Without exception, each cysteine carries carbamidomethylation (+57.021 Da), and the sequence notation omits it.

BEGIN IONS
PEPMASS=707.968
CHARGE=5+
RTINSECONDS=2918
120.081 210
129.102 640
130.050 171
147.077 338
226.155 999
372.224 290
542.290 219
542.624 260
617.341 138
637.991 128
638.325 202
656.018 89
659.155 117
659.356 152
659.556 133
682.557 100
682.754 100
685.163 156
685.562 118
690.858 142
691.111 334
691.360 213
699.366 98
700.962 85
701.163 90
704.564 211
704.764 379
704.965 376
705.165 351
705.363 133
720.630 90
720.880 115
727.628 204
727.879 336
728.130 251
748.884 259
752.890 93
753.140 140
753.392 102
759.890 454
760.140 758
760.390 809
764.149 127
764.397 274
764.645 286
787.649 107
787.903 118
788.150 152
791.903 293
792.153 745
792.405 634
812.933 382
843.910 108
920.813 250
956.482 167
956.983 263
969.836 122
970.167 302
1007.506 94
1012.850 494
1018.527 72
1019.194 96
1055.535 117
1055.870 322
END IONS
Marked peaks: imm. F at 120.081, y1-NH3 at 130.050, y1 at 147.077, y3 at 372.224, b13+++ at 542.290, b13+++ isotope at 542.624, b15+++ at 617.341, y16+++ at 637.991, y16+++ isotope at 638.325, y27^5 at 659.155, y27^5 isotope at 659.356, y27^5 2nd isotope at 659.556, p-NH3^5 at 704.564, p-NH3^5 isotope at 704.764, p-NH3^5 2nd isotope at 704.965, p-NH3^5 3rd isotope at 705.165, b12++ at 748.884, b13++ at 812.933, y14++ at 843.910, b23+++ at 920.813, y16++ at 956.482, y16++ isotope at 956.983, b24+++ at 969.836, b24+++ isotope at 970.167, b25+++ at 1012.850, b26+++ at 1055.535, b26+++ isotope at 1055.870
Likeliest peptide: DEWRPAERVTQKKPKDNLRPEGEFEQPKQ
Match confidence: very likely
Molecular formula: C154H243N47O49
Cleavages seen: 9 of 28
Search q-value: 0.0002
Protein match: Titin isoform X1 (LOC113495447, A0A7E5VNR1)
Species: Trichoplusia ni
Residues the ladder does not order: D1-E2, W3-K12, P14-K15, D16-E23, P27-K28

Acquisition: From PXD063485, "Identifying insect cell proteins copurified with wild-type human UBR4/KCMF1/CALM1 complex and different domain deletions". Derived from Trichoplusia ni. Recorded for this sample: strain: High Five cells; material: purified recombinant human UBR4/KCMF1/CALM1 complex with copurified insect proteins; extract: HisTrap affinity and size-exclusion purification. The digest was prepared with Asp-N. The spectra come from Orbitrap Exploris 480, and fragmentation was by HCD.